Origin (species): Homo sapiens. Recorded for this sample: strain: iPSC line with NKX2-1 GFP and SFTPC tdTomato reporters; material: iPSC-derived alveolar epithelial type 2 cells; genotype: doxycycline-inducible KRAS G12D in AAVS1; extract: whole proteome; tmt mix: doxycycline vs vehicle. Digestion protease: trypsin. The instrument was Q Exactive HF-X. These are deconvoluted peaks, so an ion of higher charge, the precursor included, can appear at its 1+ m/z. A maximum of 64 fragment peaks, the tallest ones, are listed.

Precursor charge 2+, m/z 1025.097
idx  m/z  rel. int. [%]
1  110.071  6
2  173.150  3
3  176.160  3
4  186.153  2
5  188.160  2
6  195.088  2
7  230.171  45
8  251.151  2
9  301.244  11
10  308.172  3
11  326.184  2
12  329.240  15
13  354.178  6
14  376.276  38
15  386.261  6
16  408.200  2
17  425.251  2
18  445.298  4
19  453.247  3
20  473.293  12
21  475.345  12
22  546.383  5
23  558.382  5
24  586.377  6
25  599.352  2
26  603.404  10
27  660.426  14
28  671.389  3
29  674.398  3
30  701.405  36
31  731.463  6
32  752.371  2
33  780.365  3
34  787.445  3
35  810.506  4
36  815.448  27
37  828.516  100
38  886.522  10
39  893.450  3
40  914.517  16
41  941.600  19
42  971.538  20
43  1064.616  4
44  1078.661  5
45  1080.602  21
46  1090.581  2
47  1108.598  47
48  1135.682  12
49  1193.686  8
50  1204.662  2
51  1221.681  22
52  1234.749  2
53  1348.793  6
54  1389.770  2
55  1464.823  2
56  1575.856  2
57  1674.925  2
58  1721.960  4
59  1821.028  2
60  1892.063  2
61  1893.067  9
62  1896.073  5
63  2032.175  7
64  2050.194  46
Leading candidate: (+229.16)-VGSLDNVGHLPAGGAVK(+229.16)
Confidence: 99%
Other candidates: none
PTMs: a TMT 6/10/11-plex tag on the N-terminus and a TMT 6/10/11-plex tag on K17; Elemental formula: C85[13C]8H155N23[15N]2O26; Matched intensity: 83%; Protein match: Microtubule-associated protein 4 (MAP4, P27816); Residues: 1071-1087; Species: Homo sapiens; Neutral mass: 2048.179 Da
Assigned peaks:
y1: 376.276
y2: 475.345
y3: 546.383
y4: 603.404
y5: 660.426
y6: 731.463
y7: 828.516
y8: 941.600
y9: 1078.661
y10: 1135.682
y11: 1234.749
y12: 1348.793
b1: 329.240
b2: 386.261
b3: 473.293
b4: 586.377
b5: 701.405
b6: 815.448
b7: 914.517
b8: 971.538
b9: 1108.598
b10: 1221.681
b12: 1389.770
b9-H2O: 1090.581
b10-NH3: 1204.662
a1: 301.244
a3: 445.298
a4: 558.382
a7: 886.522
a9: 1080.602
a10: 1193.686
internal-GH: 195.088
internal-HL: 251.151
internal-GHL: 308.172
internal-PAGGA: 354.178
internal-NVGH: 408.200
internal-PAGGAV: 453.247
H immonium: 110.071
tag ion: 230.171